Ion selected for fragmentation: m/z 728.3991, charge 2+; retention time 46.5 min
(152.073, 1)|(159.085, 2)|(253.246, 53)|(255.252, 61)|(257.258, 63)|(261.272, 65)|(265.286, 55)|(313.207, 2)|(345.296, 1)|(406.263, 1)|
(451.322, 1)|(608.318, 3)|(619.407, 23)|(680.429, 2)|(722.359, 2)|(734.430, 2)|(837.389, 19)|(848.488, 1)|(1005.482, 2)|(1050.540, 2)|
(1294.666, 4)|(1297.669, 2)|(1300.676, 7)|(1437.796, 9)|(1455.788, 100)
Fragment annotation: 451.322 = y1 +K[TMTpro] | 619.407 = y3 +PA | 734.430 = y4 +D | 848.488 = y5 +N | 1050.540 = y7 +SD | 406.263 = b1 +[TMTpro]-T | 608.318 = b3 +SD | 722.359 = b4 +N | 837.389 = b5 +D | 1005.482 = b7 +PA | 1455.788 = prec
Call: [TMTpro]-TSDNDPAK[TMTpro]
Assignment confidence: 0.90
Lower-ranked matches: nothing close
Molecular formula: C49[13C]14H104N12[15N]4O22; Monoisotopic mass: 1454.7862 Da; Precursor error: -1.8 ppm; Share of listed intensity explained: 33%; Cleavages seen: 5 of 7; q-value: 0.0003; Observed mass: 1454.784 Da; Order taken from the database: S2-D3, P6-A7

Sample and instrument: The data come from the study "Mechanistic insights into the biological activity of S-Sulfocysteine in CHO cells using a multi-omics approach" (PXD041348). Sample source (organism): Cricetulus griseus. The sample: run type: fraction series; strain: CHO-K1 GS; material: cells; extract: tryptic peptides, high pH reversed-phase fraction; fraction: fraction 1. Cleaved with trypsin. Recorded on timsTOF Pro.